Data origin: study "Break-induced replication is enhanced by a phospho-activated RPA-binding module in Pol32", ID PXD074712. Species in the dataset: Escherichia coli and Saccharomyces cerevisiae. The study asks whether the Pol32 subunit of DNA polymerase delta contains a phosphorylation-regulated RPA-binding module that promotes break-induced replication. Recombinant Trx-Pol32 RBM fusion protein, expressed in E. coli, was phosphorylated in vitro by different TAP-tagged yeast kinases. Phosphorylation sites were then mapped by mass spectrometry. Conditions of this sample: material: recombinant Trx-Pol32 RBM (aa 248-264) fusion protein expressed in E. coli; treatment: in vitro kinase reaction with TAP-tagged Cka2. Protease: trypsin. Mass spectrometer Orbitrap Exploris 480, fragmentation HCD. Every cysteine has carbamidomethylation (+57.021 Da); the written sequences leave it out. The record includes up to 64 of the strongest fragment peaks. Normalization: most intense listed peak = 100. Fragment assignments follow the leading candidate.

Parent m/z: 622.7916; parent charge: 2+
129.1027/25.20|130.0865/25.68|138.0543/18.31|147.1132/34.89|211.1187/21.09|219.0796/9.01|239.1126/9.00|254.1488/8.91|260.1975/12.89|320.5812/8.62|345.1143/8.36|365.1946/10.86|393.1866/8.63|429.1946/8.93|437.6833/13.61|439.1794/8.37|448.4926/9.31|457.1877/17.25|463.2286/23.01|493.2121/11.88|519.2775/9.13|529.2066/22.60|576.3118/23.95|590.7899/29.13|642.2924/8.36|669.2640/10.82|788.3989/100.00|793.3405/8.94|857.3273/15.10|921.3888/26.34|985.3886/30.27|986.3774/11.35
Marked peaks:
ion	m/z
y1	147.1132
y2	260.1975
y5	576.3118
y7	788.3989
y8 2+	463.2286
b2	219.0796
b4	457.1877
b6	669.2640
b8	857.3273
b9	985.3886
y1-H2O	129.1027
y1-NH3	130.0865
b4-CH4SO	393.1866
b4-H2O	439.1794
b9-CH4SO	921.3888
a4	429.1946
parent-CH4SO 2+	590.7899
internal TH-CO	211.1187
internal TH	239.1126
internal PDGMQ	529.2066
internal PDGMQI	642.2924
Best match: AM[Oxidation]THPDGMQIK
Posterior probability: 0.99
PTMs: oxidation on M2 | Mass error: -0.2 ppm | Explained intensity: 80% | Cleavages seen: 7 of 10 | Species: Escherichia coli